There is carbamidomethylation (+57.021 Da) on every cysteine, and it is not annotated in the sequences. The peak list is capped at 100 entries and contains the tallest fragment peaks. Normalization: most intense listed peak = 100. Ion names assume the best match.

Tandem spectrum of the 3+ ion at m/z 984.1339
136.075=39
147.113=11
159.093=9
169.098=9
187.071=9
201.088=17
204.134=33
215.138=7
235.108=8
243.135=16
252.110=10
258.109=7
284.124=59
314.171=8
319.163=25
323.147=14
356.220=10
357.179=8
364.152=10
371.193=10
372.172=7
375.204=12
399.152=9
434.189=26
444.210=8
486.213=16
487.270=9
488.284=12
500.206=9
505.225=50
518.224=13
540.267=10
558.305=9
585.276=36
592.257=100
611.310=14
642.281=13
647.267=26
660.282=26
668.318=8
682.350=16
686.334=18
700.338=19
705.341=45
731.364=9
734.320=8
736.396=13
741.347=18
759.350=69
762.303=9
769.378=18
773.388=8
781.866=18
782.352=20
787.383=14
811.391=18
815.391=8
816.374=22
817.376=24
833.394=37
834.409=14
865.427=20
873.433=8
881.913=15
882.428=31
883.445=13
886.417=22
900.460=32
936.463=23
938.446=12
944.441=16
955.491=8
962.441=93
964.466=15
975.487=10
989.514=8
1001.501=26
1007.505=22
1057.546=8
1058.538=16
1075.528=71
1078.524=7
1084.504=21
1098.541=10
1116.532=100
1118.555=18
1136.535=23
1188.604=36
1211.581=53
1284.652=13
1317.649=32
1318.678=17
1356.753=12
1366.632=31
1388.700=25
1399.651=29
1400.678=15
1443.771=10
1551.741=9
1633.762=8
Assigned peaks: 136.08 [Y immonium], 147.11 [y(1)], 169.10 [internal PA], 187.07 [internal AD], 201.09 [internal AE], 204.13 [y(2)], 215.14 [internal TL], 235.11 [internal AY], 243.14 [internal EL], 252.11 [b(2)], 258.11 [internal EQ], 284.12 [internal DPA], 314.17 [internal AEL], 319.16 [y(3)], 323.15 [b(3)], 356.22 [internal ELL], 364.15 [internal YAE], 371.19 [internal LEQ], 399.15 [internal DPAD], 434.19 [y(4)], 486.21 [b(4)], 505.23 [y(5)], 518.22 [internal PADYA], 585.28 [b(5)], 592.26 [y(6)], 647.27 [internal PADYAE], 668.32 [b(6)-18], 686.33 [b(6)], 700.34 [b(13)^2], 705.34 [y(7)], 781.87 [b(14)^2], 787.38 [b(7)], 815.39 [y(8)-18], 816.37 [y(8)-17], 817.38 [b(15)^2], 833.39 [y(8)], 881.91 [b(16)^2], 883.45 [b(8)-17], 900.46 [b(8)], 938.45 [b(17)^2], 944.44 [y(9)-18], 962.44 [y(9)], 1001.50 [b(9)], 1075.53 [y(10)], 1098.54 [b(10)-18], 1116.53 [b(10)], 1188.60 [y(11)], 1317.65 [y(12)], 1388.70 [y(13)], 1399.65 [b(13)], 1551.74 [y(14)], 1633.76 [b(15)]
Best candidate: NHAYVTTLTDPADYAELLEQLSADDGK
Confidence: 99%
PTMs: none
Calculated monoisotopic mass: 2949.3880 Da
Explained intensity: 63%
Cleavages seen: 23 of 26
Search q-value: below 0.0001
Residues whose order the peaks leave open: N1-H2, P11-D13

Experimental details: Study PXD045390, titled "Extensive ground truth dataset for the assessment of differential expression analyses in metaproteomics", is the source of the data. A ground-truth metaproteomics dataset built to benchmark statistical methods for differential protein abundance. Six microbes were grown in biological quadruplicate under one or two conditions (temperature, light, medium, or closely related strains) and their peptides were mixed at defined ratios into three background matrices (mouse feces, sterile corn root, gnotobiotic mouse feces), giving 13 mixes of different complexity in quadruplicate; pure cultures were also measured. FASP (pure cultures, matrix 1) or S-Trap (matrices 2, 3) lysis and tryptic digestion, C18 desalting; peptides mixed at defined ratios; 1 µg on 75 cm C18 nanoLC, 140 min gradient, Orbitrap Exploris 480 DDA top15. Protease used: trypsin. Tandem mass spectra were obtained on Orbitrap Exploris 480 by means of HCD fragmentation.